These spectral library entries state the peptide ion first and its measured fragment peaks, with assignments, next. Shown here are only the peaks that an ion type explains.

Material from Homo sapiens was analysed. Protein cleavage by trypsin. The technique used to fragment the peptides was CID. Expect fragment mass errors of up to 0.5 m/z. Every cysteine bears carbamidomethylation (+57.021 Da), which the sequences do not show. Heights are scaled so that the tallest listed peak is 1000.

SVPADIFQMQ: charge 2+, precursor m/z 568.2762
553.3 : 1000 [y4]
583.4 : 465 [b6]
452.3 : 183 [b5-H2O]
554.3 : 161 [y4 13C]
284.2 : 102 [b3]
535.3 : 99 [y4-H2O]
584.4 : 94 [b6 13C]
730.5 : 64 [b7]
406.3 : 53 [y3]
858.5 : 44 [b8]
453.3 : 41 [b5-H2O 13C]
278.2 : 36 [y2]
536.4 : 32 [y4-H2O 13C]
355.3 : 26 [b4]
781.4 : 24 [y6]
989.6 : 20 [b9]
Conf.: confident

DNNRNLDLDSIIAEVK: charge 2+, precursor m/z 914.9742
857.7 : 1000 [y15 2+]
842.5 : 623 [b7]
987.6 : 481 [y9]
1070.6 : 460 [b9]
759.5 : 404 [y7]
1071.6 : 313 [b9 13C]
843.4 : 254 [b7 13C]
1270.7 : 241 [b11]
1584.0 : 237 [b14]
988.7 : 230 [y9 13C]
1383.8 : 201 [b12]
727.5 : 180 [b6]
1271.7 : 145 [b11 13C]
760.5 : 142 [y7 13C]
1585.0 : 140 [b14 13C]
955.6 : 140 [b8]
636.0 : 126 [b11 2+]
1157.6 : 119 [b10]
446.4 : 112 [y4]
1455.9 : 112 [b13 13C]
1454.8 : 109 [b13]
692.6 : 99 [b12 2+]
1384.9 : 99 [b12 13C]
874.5 : 74 [y8]
1139.5 : 73 [b10-H2O]
579.4 : 71 [b10 2+]
1252.8 : 61 [b11-H2O]
559.5 : 58 [y5]
1158.7 : 56 [b10 13C]
614.4 : 56 [b5]
956.6 : 54 [b8 13C]
Conf.: confident

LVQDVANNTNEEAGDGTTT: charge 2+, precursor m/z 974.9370
1394.8 : 1000 [y14]
555.4 : 677 [b5]
955.5 : 546 [b9]
1398.7 : 485 [b13]
1198.7 : 456 [b11]
751.4 : 438 [y8]
1327.7 : 421 [b12]
1323.7 : 405 [y13]
1395.8 : 402 [y14 13C]
622.3 : 365 [y7]
880.4 : 349 [y9]
626.4 : 333 [b6]
1199.8 : 299 [b11 13C]
1399.8 : 290 [b13 13C]
1095.6 : 284 [y11]
1209.6 : 251 [y12]
551.3 : 241 [y6]
1328.8 : 239 [b12 13C]
1069.6 : 233 [b10]
1570.9 : 219 [b15]
456.2 : 211 [b4]
740.5 : 195 [b7]
1324.6 : 190 [y13 13C]
1210.6 : 169 [y12 13C]
1376.7 : 166 [y14-H2O]
1191.6 : 161 [y12-H2O]
1381.8 : 160 [b13-NH3]
Conf.: confident